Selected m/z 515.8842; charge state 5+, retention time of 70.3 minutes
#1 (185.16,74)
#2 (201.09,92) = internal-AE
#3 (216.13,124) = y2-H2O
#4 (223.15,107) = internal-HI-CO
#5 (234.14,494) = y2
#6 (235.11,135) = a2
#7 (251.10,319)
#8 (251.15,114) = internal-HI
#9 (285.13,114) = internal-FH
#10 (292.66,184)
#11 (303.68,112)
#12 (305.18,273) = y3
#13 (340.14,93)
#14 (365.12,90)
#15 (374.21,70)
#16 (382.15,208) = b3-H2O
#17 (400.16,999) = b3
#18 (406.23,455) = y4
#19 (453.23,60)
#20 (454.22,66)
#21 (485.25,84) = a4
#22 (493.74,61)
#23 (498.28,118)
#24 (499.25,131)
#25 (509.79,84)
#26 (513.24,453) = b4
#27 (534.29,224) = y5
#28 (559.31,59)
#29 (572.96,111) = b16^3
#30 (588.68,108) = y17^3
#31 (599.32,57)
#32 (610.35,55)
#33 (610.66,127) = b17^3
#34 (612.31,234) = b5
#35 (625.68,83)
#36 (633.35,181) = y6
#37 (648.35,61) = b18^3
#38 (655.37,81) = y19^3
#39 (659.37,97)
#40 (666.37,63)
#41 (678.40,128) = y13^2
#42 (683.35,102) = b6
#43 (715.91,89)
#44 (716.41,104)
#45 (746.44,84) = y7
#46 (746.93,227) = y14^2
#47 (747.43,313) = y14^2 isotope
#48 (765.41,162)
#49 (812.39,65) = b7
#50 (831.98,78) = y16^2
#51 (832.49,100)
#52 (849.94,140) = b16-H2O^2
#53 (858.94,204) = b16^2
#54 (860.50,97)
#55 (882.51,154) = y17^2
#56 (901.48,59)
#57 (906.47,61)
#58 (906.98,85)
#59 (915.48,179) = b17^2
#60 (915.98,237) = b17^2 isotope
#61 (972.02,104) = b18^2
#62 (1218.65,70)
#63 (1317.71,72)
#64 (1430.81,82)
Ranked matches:
1) DFHIVAETGIHARPATLLVQTASK (confidence 99%)
Modifications: none
Precursor mass error: -2.8 ppm
Explained intensity: 70%
Bond coverage: 15 of 23
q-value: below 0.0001
Order not fixed by the main ion series: D1-H3, G9-I10, A12-T16, S23-K24

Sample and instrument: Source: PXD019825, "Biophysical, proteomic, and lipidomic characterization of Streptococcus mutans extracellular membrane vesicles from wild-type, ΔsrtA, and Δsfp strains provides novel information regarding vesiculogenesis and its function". The sample is from Streptococcus mutans serotype C. Experimental condition: material: cytoplasmic membrane; medium: Terleckyj defined medium; genotype: wild type. The proteins underwent trypsin digestion. The experiment used Q Exactive HF as its mass spectrometer.